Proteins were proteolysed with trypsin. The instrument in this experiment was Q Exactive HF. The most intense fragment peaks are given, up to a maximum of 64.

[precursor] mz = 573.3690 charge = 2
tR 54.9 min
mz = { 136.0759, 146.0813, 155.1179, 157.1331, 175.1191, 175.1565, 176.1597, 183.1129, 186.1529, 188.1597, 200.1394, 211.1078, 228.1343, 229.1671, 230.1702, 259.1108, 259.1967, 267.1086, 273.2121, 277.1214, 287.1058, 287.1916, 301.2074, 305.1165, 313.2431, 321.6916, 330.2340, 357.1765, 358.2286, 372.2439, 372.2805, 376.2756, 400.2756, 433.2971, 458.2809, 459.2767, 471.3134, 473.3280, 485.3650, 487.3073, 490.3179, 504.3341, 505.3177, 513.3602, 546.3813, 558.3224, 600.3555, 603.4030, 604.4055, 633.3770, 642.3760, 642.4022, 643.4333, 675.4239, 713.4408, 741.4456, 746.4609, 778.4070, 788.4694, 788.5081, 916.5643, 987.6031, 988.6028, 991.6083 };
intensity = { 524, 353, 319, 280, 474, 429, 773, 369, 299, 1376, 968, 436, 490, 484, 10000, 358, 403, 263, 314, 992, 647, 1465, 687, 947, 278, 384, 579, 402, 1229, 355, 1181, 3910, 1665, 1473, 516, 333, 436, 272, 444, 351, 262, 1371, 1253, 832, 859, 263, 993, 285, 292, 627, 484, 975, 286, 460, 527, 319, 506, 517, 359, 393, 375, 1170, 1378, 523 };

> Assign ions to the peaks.
376.2756 = y1 +K(tmt), 433.2971 = y2 +G, 504.3341 = y3 +A, 633.3770 = y4 +E, 746.4609 = y5 +L, 287.1916 = b1 +(tmt)-G, 400.2756 = b2 +L, 513.3602 = b3 +L, 642.4022 = b4 +E, 713.4408 = b5 +A, 487.3073 = y3-NH3, 259.1967 = a1, 372.2805 = a2, 485.3650 = a3, 230.1702 = tag ion

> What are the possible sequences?
(tmt)-GLLEAGK(tmt)
Confidence: secure
Not ruled out: none close

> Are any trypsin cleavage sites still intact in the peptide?
None.

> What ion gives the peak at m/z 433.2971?
That peak, m/z 433.2971, is y2: the last 2 residues (GK), charge 1+.

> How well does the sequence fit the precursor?
Calculation gives m/z 573.3684, hence an error of +1.1 ppm.